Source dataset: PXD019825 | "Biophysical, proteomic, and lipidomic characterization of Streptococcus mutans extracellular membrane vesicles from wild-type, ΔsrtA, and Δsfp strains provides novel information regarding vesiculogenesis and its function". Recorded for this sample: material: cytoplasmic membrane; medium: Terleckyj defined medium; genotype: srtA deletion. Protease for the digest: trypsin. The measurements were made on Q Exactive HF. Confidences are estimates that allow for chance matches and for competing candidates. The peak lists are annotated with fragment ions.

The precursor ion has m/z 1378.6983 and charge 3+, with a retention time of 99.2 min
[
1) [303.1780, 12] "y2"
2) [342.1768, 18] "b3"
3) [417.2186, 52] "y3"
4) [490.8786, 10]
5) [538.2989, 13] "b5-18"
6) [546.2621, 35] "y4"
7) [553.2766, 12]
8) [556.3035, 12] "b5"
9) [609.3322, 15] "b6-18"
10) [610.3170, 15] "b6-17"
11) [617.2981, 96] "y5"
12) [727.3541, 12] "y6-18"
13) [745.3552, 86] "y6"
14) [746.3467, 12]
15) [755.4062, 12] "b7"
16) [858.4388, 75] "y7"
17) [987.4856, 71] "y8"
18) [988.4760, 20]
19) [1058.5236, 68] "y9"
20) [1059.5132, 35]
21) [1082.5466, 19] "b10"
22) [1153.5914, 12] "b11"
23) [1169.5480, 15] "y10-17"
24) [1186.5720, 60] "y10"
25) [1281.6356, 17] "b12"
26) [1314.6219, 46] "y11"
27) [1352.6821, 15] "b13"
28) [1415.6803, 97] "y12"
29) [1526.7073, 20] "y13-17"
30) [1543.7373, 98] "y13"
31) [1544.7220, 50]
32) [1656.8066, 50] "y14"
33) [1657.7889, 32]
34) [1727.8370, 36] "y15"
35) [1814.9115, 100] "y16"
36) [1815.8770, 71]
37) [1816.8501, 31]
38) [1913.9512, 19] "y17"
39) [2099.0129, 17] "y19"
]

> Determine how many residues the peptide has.
38 residues in total.

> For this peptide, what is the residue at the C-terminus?
R (arginine).

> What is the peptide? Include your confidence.
* INNLTAQQQAAQAQVNTIQGQVSALQTQQAELQAENQR (0.99)

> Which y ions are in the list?
y2, y3, y4, y5, y6, y7, y8, y9, y10, y11, y12, y13, y14, y15, y16, y17 and y19.

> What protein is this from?
Glucan-binding protein B (gbpB, D9N521), residues 41 to 78; the same sequence is also encoded elsewhere (other genes: 4).

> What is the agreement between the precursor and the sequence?
Error in ppm: -2.9 (calculated m/z 1378.7023).

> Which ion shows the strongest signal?
At m/z 1814.9115 the ion is y16, which denotes the last 16 residues (SALQTQQAELQAENQR), charge 1+.